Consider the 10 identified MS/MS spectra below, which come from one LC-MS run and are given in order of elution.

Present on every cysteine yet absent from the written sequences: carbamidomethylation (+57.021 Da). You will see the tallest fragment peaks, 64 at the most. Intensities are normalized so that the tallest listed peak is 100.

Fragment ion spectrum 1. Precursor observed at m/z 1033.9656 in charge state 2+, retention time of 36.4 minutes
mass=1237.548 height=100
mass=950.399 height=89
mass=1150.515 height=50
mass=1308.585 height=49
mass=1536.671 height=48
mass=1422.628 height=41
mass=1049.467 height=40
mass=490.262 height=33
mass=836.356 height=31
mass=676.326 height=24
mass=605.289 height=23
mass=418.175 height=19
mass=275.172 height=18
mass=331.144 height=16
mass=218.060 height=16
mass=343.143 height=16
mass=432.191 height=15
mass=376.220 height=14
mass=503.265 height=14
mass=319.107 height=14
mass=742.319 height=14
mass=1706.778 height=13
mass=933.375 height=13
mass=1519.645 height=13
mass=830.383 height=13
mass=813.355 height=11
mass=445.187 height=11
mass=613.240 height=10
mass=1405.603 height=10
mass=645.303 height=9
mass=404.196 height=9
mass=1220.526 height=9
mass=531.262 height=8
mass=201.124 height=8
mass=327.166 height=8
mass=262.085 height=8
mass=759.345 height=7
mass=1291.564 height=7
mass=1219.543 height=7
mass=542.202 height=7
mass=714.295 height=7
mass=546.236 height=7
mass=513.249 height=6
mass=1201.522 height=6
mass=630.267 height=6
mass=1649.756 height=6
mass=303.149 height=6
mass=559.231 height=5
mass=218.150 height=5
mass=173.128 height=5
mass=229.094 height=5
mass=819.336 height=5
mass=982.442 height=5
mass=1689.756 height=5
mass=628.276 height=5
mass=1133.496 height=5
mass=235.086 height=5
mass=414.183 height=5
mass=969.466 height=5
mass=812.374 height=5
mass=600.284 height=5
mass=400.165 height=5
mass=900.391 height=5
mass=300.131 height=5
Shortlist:
  VTCGLNNASTVNCADNTGAK: 0.99
Modified residues: only the fixed ones; Precursor neutral mass: 2065.917 Da
Peak annotations: 173.128 = a2, 201.124 = b2, 218.060 = internal-CG, 218.150 = y2, 229.094 = internal-NN, 262.085 = internal-TC, 275.172 = y3, 300.131 = internal-NNA, 319.107 = internal-TCG, 331.144 = internal-CGL, 343.143 = b3-H2O, 376.220 = y4, 400.165 = b4-H2O, 418.175 = b4, 432.191 = internal-TCGL, 445.187 = internal-CGLN, 490.262 = y5, 503.265 = a5, 513.249 = b5-H2O, 531.262 = b5, 605.289 = y6, 628.276 = b6-NH3, 645.303 = b6, 676.326 = y7, 742.319 = b7-NH3, 759.345 = b7, 812.374 = b8-H2O, 813.355 = b8-NH3, 819.336 = y8-NH3, 830.383 = b8, 836.356 = y8, 900.391 = b9-NH3, 933.375 = y9-NH3, 950.399 = y9, 1049.467 = y10, 1133.496 = y11-NH3, 1150.515 = y11, 1219.543 = y12-H2O, 1220.526 = y12-NH3, 1237.548 = y12, 1291.564 = y13-NH3, 1308.585 = y13, 1405.603 = y14-NH3, 1422.628 = y14, 1519.645 = y15-NH3, 1536.671 = y15, 1649.756 = y16, 1689.756 = y17-NH3, 1706.778 = y17

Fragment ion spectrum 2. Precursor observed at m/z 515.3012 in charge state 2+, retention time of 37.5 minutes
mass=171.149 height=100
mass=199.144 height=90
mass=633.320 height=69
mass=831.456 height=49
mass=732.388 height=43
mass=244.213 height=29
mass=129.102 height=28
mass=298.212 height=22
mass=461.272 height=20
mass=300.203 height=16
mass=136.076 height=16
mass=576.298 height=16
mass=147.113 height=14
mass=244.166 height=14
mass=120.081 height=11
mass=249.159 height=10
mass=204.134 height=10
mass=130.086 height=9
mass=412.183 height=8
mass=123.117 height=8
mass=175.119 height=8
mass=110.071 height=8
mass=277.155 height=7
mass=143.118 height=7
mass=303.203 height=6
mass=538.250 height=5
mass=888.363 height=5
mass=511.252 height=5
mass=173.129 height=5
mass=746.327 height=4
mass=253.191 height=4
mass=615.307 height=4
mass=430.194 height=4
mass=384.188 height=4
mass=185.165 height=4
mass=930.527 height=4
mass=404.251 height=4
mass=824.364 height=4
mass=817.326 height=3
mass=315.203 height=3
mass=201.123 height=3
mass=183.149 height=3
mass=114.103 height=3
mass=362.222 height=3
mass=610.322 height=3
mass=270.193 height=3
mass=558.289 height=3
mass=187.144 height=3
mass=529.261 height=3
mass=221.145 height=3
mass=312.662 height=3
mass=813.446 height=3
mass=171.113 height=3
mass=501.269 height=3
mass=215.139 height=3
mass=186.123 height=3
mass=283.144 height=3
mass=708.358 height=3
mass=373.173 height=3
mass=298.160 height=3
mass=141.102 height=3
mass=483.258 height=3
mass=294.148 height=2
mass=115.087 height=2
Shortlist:
  AILIGDSGVGK: 0.90
Modified residues: none; Precursor neutral mass: 1028.588 Da
Peak annotations: 129.102 = y1-H2O, 130.086 = y1-NH3, 147.113 = y1, 186.123 = y2-H2O, 204.134 = y2, 298.212 = b3, 303.203 = y3, 732.388 = y8

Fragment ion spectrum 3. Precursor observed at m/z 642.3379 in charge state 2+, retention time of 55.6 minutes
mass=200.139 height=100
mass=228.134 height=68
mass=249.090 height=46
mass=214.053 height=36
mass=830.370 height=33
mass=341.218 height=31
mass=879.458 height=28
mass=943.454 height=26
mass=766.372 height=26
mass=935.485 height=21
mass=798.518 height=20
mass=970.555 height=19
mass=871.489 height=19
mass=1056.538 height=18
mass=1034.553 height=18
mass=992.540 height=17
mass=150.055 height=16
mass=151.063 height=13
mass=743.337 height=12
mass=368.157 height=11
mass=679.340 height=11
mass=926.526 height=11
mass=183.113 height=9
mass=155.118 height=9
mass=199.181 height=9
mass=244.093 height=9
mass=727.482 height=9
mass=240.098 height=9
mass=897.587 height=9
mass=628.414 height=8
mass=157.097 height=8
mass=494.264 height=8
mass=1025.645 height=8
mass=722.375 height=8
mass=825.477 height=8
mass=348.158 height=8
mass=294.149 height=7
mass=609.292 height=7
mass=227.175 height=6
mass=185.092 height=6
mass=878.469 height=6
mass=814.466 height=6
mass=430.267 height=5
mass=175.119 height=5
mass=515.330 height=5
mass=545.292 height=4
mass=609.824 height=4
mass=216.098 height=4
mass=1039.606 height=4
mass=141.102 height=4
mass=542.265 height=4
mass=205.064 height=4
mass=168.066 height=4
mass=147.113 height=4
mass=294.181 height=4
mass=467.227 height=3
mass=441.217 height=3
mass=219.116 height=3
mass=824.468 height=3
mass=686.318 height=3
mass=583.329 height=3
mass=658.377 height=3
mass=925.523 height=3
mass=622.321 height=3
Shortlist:
  NIILSGGSTM(+15.99)FK: 0.99
Modified residues: oxidation on M10; Precursor neutral mass: 1282.661 Da
Peak annotations: 147.113 = y1, 200.139 = a2, 228.134 = b2, 294.181 = y2, 341.218 = b3, 441.217 = y3, 542.265 = y4, 622.321 = y6-CH4SO, 679.340 = y7-CH4SO, 686.318 = y6, 743.337 = y7, 766.372 = y8-CH4SO, 830.370 = y8, 879.458 = y9-CH4SO, 943.454 = y9, 992.540 = y10-CH4SO, 1056.538 = y10
Further peaks fit a co-eluting peptide: TM(+15.99)VGGVIDSLM(+15.99)K (2+, m/z 641.82): 249.090 = b2, 294.149 = y2, 348.158 = b3, 494.264 = y4, 609.292 = y5, 722.375 = y6, 878.469 = y8, 935.485 = y9, 1034.553 = y10

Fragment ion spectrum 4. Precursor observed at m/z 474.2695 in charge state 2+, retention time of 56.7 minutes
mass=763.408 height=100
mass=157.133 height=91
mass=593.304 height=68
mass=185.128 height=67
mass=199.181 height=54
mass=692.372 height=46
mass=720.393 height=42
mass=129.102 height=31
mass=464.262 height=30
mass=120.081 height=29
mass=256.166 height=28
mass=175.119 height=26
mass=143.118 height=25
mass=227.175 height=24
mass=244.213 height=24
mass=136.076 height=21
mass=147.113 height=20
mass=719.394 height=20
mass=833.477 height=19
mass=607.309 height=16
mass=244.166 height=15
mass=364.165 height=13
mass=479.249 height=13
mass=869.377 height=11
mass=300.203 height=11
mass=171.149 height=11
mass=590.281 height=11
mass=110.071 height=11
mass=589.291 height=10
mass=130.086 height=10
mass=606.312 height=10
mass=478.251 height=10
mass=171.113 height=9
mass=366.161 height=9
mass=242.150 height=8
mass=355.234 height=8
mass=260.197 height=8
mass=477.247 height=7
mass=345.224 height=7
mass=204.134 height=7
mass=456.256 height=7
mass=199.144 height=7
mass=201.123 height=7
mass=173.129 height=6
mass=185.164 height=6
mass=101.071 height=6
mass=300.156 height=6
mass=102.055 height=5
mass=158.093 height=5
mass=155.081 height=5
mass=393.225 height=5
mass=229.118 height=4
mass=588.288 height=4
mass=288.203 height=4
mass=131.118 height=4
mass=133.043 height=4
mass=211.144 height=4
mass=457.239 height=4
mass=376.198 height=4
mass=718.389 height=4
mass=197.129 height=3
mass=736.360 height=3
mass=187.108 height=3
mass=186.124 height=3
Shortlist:
  ALAVEAFAR: 0.99
Modified residues: none; Precursor neutral mass: 946.524 Da
Peak annotations: 102.055 = E immonium, 120.081 = F immonium, 143.118 = internal-AV-CO, 157.133 = a2, 158.093 = y1-NH3, 171.113 = internal-AV, 175.119 = y1, 185.128 = b2, 201.123 = internal-VE-CO, 229.118 = internal-VE, 256.166 = b3, 300.156 = internal-AVE, 355.234 = b4, 376.198 = y3-NH3, 393.225 = y3, 464.262 = y4, 593.304 = y5, 692.372 = y6, 763.408 = y7

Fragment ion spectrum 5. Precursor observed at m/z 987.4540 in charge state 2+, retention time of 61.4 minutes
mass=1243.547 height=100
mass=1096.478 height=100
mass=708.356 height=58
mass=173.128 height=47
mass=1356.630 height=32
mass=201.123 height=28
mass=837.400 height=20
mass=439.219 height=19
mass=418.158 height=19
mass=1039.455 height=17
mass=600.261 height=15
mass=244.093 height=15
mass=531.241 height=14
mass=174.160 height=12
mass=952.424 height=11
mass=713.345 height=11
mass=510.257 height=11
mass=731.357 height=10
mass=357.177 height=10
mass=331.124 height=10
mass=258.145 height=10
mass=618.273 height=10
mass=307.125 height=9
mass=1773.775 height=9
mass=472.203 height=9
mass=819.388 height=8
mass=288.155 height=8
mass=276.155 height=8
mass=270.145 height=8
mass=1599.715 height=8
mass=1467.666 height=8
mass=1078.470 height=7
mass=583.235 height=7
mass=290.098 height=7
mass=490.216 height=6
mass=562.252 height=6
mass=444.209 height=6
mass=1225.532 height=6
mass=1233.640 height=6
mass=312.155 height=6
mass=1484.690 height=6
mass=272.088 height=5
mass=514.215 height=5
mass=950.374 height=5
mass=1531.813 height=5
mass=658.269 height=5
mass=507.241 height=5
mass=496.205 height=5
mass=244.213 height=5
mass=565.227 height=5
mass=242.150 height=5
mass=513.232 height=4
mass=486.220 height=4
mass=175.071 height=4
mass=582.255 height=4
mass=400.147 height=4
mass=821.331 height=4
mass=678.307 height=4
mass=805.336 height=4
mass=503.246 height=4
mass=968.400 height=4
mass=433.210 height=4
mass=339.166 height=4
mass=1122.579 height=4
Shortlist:
  SISSDQLFGSDEPTAYEK: 0.99
Modified residues: none; Precursor neutral mass: 1972.893 Da
Peak annotations: 173.128 = a2, 175.071 = internal-SS, 201.123 = b2, 242.150 = internal-QL, 244.093 = internal-DQ, 258.145 = y2-H2O, 270.145 = b3-H2O, 272.088 = internal-SSD-H2O, 276.155 = y2, 288.155 = b3, 290.098 = internal-SSD, 331.124 = internal-SDQ, 357.177 = b4-H2O, 418.158 = internal-SSDQ, 433.210 = internal-PTAY, 439.219 = y3, 444.209 = internal-SDQL, 472.203 = b5-H2O, 490.216 = b5, 510.257 = y4, 562.252 = internal-PTAYE, 600.261 = b6-H2O, 618.273 = b6, 708.356 = y6, 713.345 = b7-H2O, 731.357 = b7, 819.388 = y7-H2O, 837.400 = y7, 952.424 = y8, 1039.455 = y9, 1078.470 = y10-H2O, 1096.478 = y10, 1225.532 = y11-H2O, 1243.547 = y11, 1356.630 = y12, 1467.666 = y13-NH3, 1484.690 = y13, 1599.715 = y14, 1773.775 = y16

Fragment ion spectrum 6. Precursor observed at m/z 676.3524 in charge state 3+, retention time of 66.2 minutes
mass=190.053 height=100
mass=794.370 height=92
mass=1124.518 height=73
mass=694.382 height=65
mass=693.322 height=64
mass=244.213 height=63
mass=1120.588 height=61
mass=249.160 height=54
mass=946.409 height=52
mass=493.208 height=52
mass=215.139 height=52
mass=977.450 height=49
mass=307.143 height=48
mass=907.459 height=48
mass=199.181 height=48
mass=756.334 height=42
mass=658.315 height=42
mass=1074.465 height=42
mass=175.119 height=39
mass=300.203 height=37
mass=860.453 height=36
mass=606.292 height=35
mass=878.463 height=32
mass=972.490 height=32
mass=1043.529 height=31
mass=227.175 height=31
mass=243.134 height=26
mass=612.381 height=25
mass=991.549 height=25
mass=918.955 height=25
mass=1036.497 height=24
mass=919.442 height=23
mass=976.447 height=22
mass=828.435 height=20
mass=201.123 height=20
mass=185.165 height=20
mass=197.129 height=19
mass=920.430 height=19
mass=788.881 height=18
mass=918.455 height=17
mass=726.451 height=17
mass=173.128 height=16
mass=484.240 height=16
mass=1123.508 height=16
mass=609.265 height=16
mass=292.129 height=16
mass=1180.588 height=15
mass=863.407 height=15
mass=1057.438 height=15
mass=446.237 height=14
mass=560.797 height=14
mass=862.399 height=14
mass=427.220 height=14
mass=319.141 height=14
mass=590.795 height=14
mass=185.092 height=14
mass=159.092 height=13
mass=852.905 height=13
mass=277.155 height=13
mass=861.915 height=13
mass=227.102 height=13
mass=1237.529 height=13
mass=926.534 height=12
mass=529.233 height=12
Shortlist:
  KPEEPLPSLEITSLGECK: 0.99
Modified residues: only the fixed ones; Precursor neutral mass: 2026.035 Da
Peak annotations: 307.143 = y2, 427.220 = internal-PSLE, 484.240 = b4, 493.208 = y4, 560.797 = b10++, 606.292 = y5, 693.322 = y6, 694.382 = b6, 794.370 = y7, 860.453 = b8-H2O, 878.463 = b8, 907.459 = y8, 991.549 = b9, 1036.497 = y9, 1120.588 = b10

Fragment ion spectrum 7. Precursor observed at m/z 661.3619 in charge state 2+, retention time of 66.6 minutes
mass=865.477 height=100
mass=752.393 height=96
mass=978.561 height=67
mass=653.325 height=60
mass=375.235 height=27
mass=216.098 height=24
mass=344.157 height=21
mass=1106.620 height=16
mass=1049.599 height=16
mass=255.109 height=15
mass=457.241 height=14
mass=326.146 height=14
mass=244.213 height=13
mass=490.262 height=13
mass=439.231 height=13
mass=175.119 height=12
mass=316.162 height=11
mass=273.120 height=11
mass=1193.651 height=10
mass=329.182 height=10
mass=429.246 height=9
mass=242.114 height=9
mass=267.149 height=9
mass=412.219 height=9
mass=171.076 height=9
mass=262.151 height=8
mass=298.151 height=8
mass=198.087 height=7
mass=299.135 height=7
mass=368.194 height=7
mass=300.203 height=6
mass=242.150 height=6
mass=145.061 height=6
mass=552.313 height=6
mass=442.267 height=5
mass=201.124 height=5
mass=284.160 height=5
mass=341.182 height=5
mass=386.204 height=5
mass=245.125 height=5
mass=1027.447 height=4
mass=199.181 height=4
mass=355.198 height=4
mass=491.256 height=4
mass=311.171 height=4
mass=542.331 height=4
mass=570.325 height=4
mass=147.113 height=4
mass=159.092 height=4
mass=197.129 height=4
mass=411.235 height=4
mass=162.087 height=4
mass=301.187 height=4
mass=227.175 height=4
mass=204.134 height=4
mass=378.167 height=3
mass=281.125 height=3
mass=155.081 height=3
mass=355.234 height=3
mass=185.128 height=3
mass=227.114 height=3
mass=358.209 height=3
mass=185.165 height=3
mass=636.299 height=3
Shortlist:
  GASGALLVYDISR: 0.99
Modified residues: none; Precursor neutral mass: 1320.709 Da
Peak annotations: 145.061 = internal-SG, 175.119 = y1, 185.128 = internal-AL, 198.087 = b3-H2O, 199.181 = internal-LL-CO, 201.124 = internal-IS, 216.098 = b3, 227.175 = internal-LL, 242.150 = internal-GAL, 245.125 = y2-NH3, 255.109 = b4-H2O, 262.151 = y2, 273.120 = b4, 316.162 = a5, 326.146 = b5-H2O, 329.182 = internal-SGAL, 344.157 = b5, 355.234 = internal-GALL, 358.209 = y3-NH3, 375.235 = y3, 378.167 = internal-VYD, 429.246 = a6, 439.231 = b6-H2O, 457.241 = b6, 490.262 = y4, 542.331 = a7, 552.313 = b7-H2O, 570.325 = b7, 636.299 = y5-NH3, 653.325 = y5, 752.393 = y6, 865.477 = y7, 978.561 = y8, 1049.599 = y9, 1106.620 = y10, 1193.651 = y11

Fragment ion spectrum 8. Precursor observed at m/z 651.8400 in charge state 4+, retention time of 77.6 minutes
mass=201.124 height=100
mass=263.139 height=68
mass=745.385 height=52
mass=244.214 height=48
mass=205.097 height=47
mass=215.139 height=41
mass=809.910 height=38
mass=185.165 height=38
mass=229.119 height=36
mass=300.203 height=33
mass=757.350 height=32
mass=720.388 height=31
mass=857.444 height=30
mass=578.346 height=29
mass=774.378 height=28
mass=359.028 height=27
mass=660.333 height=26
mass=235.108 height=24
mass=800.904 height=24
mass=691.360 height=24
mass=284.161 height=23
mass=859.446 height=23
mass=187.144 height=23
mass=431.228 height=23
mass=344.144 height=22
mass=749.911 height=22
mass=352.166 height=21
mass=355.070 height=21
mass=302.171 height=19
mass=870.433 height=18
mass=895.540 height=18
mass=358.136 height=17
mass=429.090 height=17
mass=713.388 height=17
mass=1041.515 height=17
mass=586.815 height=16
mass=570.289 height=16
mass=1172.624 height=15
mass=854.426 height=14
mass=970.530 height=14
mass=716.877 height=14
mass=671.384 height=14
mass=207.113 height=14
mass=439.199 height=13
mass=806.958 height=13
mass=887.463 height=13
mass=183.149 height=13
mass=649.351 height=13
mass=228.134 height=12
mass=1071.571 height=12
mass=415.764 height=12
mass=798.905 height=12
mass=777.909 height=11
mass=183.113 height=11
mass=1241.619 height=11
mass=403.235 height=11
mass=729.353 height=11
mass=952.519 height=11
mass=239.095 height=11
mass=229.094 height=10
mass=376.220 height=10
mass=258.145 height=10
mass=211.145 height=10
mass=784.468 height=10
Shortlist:
  VINNEFGIVEGLM(+15.99)TTIHATTATQK: 0.99
Modified residues: oxidation on M13; Precursor neutral mass: 2603.331 Da
Peak annotations: 185.165 = a2, 258.145 = y2-NH3, 358.136 = internal-NNE, 376.220 = y3, 570.289 = b5, 586.815 = y11++, 649.351 = y6, 660.333 = y12++, 713.388 = y14-CH4SO++, 716.877 = y13++, 720.388 = y7, 745.385 = y14++, 757.350 = b7-NH3, 774.378 = b7, 777.909 = y15-CH4SO++, 800.904 = y15-H2O++, 809.910 = y15++, 857.444 = y8, 859.446 = y16++, 870.433 = b8-NH3, 887.463 = b8, 952.519 = y9-H2O, 970.530 = y9, 1071.571 = y10, 1172.624 = y11

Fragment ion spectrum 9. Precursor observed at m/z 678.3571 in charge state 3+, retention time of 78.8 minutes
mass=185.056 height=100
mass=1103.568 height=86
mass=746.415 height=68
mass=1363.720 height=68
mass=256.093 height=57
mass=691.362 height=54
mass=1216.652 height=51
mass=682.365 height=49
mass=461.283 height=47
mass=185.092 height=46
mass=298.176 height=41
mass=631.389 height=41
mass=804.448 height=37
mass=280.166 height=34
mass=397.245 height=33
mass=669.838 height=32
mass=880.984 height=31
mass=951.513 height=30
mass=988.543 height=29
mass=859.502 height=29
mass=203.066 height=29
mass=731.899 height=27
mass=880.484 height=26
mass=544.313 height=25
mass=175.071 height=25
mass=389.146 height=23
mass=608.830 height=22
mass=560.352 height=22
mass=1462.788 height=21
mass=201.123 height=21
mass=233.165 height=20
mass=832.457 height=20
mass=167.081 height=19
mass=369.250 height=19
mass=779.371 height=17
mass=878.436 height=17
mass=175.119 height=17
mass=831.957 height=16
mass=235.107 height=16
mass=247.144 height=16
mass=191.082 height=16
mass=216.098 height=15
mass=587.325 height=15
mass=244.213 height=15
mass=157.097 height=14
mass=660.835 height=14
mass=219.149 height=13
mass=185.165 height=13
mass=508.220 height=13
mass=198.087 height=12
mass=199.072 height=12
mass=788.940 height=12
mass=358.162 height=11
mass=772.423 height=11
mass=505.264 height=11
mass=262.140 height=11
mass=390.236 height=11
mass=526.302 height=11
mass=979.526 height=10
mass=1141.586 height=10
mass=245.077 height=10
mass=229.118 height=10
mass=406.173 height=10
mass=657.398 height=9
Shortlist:
  DSAPSIVFIDEIDAVGTKR: 0.99
Modified residues: none; Precursor neutral mass: 2032.049 Da
Peak annotations: 157.097 = internal-VG, 167.081 = internal-PS-H2O, 175.071 = a2, 175.119 = y1, 185.056 = b2-H2O, 185.092 = internal-PS, 201.123 = internal-SI, 203.066 = b2, 219.149 = internal-VF-CO, 229.118 = internal-ID, 245.077 = internal-DE, 247.144 = internal-VF, 256.093 = b3-H2O, 280.166 = internal-PSI-H2O, 298.176 = internal-PSI, 358.162 = internal-IDE, 397.245 = internal-PSIV, 461.283 = y4, 544.313 = internal-PSIVF, 560.352 = y5, 587.325 = y16+++, 608.830 = y11++, 631.389 = y6, 657.398 = internal-PSIVFI, 682.365 = y12++, 731.899 = y13++, 746.415 = y7, 831.957 = y15++, 832.457 = y15++ isotope, 859.502 = y8, 880.484 = y16++, 880.984 = y16++ isotope, 988.543 = y9, 1103.568 = y10, 1216.652 = y11, 1363.720 = y12, 1462.788 = y13

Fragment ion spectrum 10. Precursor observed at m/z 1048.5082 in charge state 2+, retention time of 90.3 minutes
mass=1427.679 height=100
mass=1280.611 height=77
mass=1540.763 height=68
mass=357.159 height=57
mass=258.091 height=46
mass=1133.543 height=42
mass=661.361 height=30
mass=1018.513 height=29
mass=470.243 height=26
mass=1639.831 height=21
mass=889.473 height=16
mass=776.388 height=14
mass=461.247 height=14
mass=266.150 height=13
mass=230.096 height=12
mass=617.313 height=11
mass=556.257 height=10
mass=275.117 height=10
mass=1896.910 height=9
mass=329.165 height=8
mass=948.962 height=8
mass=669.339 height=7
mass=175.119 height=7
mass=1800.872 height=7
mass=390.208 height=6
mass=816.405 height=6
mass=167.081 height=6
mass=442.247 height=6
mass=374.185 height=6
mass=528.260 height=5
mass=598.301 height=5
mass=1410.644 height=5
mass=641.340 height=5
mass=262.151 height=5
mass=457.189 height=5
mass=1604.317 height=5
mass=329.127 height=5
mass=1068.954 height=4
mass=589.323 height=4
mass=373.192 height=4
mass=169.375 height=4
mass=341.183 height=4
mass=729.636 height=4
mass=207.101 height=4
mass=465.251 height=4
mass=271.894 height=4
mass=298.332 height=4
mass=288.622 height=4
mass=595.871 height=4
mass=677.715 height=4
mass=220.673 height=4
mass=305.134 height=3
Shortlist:
  GAAPCVLFFDELDSIAQSR: 0.99
Modified residues: only the fixed ones; Precursor neutral mass: 2095.002 Da
Peak annotations: 175.119 = y1, 230.096 = internal-PC-CO, 258.091 = internal-PC, 262.151 = y2, 329.127 = internal-APC, 357.159 = internal-PCV, 373.192 = internal-CVL, 390.208 = y3, 457.189 = b5, 461.247 = y4, 470.243 = internal-PCVL, 528.260 = a6, 556.257 = b6, 617.313 = internal-PCVLF, 641.340 = a7, 661.361 = y6, 669.339 = b7, 776.388 = y7, 816.405 = b8, 889.473 = y8, 948.962 = y16++, 1018.513 = y9, 1133.543 = y10, 1280.611 = y11, 1410.644 = y12-NH3, 1427.679 = y12, 1540.763 = y13, 1639.831 = y14, 1896.910 = y16

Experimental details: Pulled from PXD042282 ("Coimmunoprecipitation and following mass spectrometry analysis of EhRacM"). The sample material stems from Entamoeba histolytica HM-1:IMSS. Sample details: strain: HM-1:IMSS; material: trophozoites; genotype: HA-EhRacM overexpression; treatment: DSP crosslinking; medium: BIS medium; extract: anti-HA co-immunoprecipitation eluate. Protease used: trypsin. Data were collected on Orbitrap Fusion Lumos.